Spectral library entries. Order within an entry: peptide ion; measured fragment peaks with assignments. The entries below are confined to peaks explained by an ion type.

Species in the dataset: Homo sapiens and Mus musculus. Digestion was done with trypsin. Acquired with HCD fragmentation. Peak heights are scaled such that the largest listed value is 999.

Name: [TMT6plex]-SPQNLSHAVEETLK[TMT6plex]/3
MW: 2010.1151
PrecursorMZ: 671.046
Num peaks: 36
110.0705 817 imm(H)
181.1081 61 internal HA-CO
197.1024 92 internal SH-CO
209.1023 132 internal HA
225.0966 86 internal SH
230.1692 626 tag ion
289.2063 80 a1
296.1322 130 internal SHA
317.2021 216 b1
376.2749 688 y1
488.2633 503 b7-H2O²⁺
489.3592 339 y2
497.2689 735 b7²⁺
532.7869 752 b8²⁺
542.3126 220 b3
582.3198 118 b9²⁺
590.4072 431 y3
628.3644 76 a4
646.8415 186 b10²⁺
656.3568 571 b4
701.4363 89 y4-H2O
711.3649 86 b11²⁺
719.4484 468 y4
741.4431 199 a5
752.8853 73 b12-H2O²⁺
769.4386 443 b5
828.4722 90 a6
830.4783 130 y5-H2O
838.4586 401 b6-H2O
847.9657 72 y13²⁺
848.4901 739 y5
856.4706 999 b6
947.5587 689 y6
1018.5962 432 y7
1155.6511 67 y8
1242.6909 76 y9
Estimated confidence: 99%

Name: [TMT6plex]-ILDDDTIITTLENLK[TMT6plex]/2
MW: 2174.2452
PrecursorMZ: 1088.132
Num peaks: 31
230.1699 999 tag ion
315.2596 264 a1
343.2548 380 b1
376.2758 341 y1
428.3452 30 a2
456.3387 148 b2
489.3595 130 y2
571.3663 285 b3
603.4043 196 y3
686.3934 202 b4
732.4470 116 y4
801.4205 305 b5
845.5264 88 y5
874.4722 46 a6
884.4637 68 b6-H2O
902.4689 212 b6
946.5769 74 y6
987.5624 58 a7
997.5359 63 b7-H2O
1015.5507 194 b7
1030.6000 25 y7-NH3
1047.6246 123 y7
1048.6293 126 y7 M+1
1079.6224 92 parent-NH3²⁺
1128.6348 125 b8
1129.6410 134 b8 M+1
1160.7095 98 y8
1211.6799 36 b9-H2O
1229.6923 38 b9
1374.8298 34 y10
1489.8748 24 y11
Estimated confidence: 99%